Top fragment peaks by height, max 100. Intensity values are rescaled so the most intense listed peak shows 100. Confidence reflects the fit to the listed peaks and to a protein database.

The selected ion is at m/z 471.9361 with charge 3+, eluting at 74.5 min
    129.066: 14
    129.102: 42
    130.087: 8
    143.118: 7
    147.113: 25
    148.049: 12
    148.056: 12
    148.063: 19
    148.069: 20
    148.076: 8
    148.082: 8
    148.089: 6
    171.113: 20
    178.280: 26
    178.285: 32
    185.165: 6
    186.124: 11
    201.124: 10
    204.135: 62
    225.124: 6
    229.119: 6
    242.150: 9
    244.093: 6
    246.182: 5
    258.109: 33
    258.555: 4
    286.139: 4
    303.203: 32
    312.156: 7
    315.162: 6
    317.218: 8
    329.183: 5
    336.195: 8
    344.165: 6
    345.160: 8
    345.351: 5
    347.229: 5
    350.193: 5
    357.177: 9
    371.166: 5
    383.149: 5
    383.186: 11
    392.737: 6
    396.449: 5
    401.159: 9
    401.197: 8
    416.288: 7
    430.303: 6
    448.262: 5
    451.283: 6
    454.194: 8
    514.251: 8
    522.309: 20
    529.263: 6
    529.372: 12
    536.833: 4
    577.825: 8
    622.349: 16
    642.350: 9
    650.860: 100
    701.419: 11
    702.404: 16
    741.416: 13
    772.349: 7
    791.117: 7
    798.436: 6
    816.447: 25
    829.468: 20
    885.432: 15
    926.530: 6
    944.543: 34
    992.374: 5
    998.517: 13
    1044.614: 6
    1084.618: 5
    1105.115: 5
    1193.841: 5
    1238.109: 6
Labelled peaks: 147.113 [y1 +K] | 204.135 [y2 +G] | 303.203 [y3 +V] | 416.288 [y4 +L] | 529.372 [y5 +L] | 701.419 [y7 +GD] | 816.447 [y8 +D] | 944.543 [y9 +K] | 522.309 [y10++ +V] | 622.349 [y12++ +AE] | 650.860 [y13++ +G] | 171.113 [b2 +IG] | 242.150 [b3 +A] | 885.432 [b9] | 998.517 [b10 +L] | 129.102 [y1-H2O] | 130.087 [y1-NH3] | 186.124 [y2-H2O] | 798.436 [y8-H2O] | 926.530 [y9-H2O] | 577.825 [y11-H2O++] | 642.350 [y13-NH3++] | 143.118 [a2] | 129.066 [internal GA] | 201.124 [internal EV-CO] | 229.119 [internal EV] | 258.109 [internal GAE] | 286.139 [internal GDL] | 357.177 [internal GAEV]
Peptide call: IGAEVKDGDLLVGK (50%); alternatively IGAEVKDGDILVGK (50%)

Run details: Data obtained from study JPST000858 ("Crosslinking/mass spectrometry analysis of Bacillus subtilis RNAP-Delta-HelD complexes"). Recorded for this sample: organism: Bacillus subtilis; material: purified RNA polymerase complex; genotype: RNAP from helD and rpoE (delta) deletion strain; treatment: HelD added; extract: SEC-enriched crosslinked peptides; fraction: SEC fraction 9. The peptides result from digestion with trypsin. The data come from Orbitrap Fusion Lumos.